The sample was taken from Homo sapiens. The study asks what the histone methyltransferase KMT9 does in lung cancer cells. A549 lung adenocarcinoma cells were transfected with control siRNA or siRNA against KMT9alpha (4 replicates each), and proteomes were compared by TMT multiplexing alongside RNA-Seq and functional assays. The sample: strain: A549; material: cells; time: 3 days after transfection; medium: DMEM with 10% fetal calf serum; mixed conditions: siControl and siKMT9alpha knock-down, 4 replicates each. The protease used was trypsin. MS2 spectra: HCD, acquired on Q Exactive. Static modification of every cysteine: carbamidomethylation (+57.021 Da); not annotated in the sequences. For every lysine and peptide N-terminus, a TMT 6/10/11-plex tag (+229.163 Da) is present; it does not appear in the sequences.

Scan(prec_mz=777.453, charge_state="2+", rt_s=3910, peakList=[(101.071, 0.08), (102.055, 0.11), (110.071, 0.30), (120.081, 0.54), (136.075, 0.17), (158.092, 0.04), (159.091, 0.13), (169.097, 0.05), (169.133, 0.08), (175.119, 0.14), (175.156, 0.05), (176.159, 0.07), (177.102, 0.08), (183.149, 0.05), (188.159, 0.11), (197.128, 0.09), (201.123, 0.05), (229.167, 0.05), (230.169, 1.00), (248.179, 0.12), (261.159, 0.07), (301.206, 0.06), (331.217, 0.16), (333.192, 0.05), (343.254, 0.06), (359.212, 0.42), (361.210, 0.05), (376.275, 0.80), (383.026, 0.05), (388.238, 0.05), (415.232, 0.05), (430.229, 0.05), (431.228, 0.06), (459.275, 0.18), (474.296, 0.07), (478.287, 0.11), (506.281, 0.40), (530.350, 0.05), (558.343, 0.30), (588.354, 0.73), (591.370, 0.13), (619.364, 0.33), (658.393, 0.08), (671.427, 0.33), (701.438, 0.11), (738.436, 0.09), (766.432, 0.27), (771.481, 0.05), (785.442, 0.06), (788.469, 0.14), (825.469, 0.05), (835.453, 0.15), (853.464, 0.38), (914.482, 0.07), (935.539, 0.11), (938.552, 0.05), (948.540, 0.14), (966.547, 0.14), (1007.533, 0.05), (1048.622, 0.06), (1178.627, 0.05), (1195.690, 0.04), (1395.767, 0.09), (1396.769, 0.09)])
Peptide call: EFLFSLPDK
ID confidence: confident, 99%
Formula: C69[13C]8H118N12[15N]2O19
From protein: ATPase family AAA domain-containing protein 2 (ATAD2, Q6PL18)
Position in protein: 593-601
Residues the ladder does not order: P7-D8
Labelled peaks: 376.275 [y1]; 588.354 [y3]; 701.438 [y4]; 788.469 [y5]; 935.539 [y6]; 1048.622 [y7]; 1195.690 [y8]; 359.212 [b1]; 506.281 [b2]; 619.364 [b3]; 766.432 [b4]; 853.464 [b5]; 966.547 [b6]; 1178.627 [b8]; 835.453 [b5-H2O]; 948.540 [b6-H2O]; 331.217 [a1]; 478.287 [a2]; 591.370 [a3]; 738.436 [a4]; 825.469 [a5]; 938.552 [a6]; 201.123 [int(SL)]; 261.159 [int(FL)]; 102.055 [immonium E]; 120.081 [immonium F]; 230.169 [tag ion]